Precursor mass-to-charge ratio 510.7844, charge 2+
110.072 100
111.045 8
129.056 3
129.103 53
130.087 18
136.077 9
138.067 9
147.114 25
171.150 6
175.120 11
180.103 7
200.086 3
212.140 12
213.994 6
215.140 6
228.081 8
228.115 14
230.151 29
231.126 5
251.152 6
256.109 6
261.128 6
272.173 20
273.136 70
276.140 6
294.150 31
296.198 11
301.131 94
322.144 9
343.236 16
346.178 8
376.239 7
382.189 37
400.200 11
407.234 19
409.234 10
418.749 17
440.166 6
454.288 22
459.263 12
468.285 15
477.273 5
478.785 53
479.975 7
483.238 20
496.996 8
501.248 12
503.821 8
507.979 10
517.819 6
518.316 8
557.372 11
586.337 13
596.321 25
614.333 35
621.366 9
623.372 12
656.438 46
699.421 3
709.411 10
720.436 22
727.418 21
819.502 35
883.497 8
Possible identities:
1. HYVTILM[Oxidation]K - confident, 99%
Chemical formula: C47H77N11O12S | Precursor mass error: +6.7 ppm | Intensity explained: 74% | Bond coverage: 7 of 7 | Protein match: Nucleotide triphosphate diphosphatase NUDT15 (NUDT15, Q9NV35) | Organism: Homo sapiens | Measured neutral mass: 1019.554 Da | Residues whose order the peaks leave open: none
Annotated peaks: 110.072 -> immonium H, 129.103 -> y1-H2O, 130.087 -> y1-NH3, 136.077 -> immonium Y, 147.114 -> y1, 215.140 -> internal TI, 230.151 -> y2-CH4SO, 261.128 -> internal LM[Oxidation], 273.136 -> a2, 276.140 -> y2-H2O, 294.150 -> y2, 301.131 -> b2, 343.236 -> y3-CH4SO, 382.189 -> b3-H2O, 400.200 -> b3, 407.234 -> y3, 477.273 -> internal YVTI, 478.785 -> precursor-CH4SO++, 483.238 -> b4-H2O, 501.248 -> b4, 557.372 -> y5-CH4SO, 586.337 -> a5, 596.321 -> b5-H2O, 614.333 -> b5, 621.366 -> y5, 656.438 -> y6-CH4SO, 699.421 -> a6, 709.411 -> b6-H2O, 720.436 -> y6, 727.418 -> b6, 819.502 -> y7-CH4SO, 883.497 -> y7

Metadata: The sample was taken from Homo sapiens. Spectra were acquired by HCD fragmentation.